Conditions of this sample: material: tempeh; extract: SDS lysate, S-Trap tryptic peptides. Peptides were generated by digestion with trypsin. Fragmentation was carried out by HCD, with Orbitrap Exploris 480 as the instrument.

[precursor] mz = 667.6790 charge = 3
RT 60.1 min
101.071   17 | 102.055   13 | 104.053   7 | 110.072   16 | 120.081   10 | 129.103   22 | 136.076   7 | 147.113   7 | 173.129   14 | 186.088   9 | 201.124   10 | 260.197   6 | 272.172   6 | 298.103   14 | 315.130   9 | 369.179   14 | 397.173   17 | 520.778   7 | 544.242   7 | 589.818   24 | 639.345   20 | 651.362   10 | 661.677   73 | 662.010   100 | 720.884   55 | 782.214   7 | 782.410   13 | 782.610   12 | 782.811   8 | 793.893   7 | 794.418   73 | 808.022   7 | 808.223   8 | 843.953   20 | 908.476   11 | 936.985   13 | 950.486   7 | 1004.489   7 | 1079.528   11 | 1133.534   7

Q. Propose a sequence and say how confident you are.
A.
* QGEVFYVPRDENLGHLK - 99%

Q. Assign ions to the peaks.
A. 101.071: a1, 102.055: imm. E, 110.072: imm. H, 120.081: imm. F, 129.103: y1-H2O, 136.076: imm. Y, 147.113: y1, 186.088: b2, 260.197: y2, 298.103: b3-NH3, 315.130: b3, 397.173: b4-NH3, 544.242: b5-NH3, 589.818: y10++, 661.677: precursor-H2O+++, 662.010: precursor-NH3+++, 720.884: y12++, 794.418: y13++, 843.953: y14++, 908.476: y15++, 936.985: y16++

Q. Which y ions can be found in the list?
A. y1, y2, y10, y12, y13, y14, y15 and y16.

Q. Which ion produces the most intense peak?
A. The peak at m/z 662.010 is precursor-NH3+++: the whole peptide after loss of ammonia.

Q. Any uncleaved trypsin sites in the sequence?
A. Missed after R9; count 1.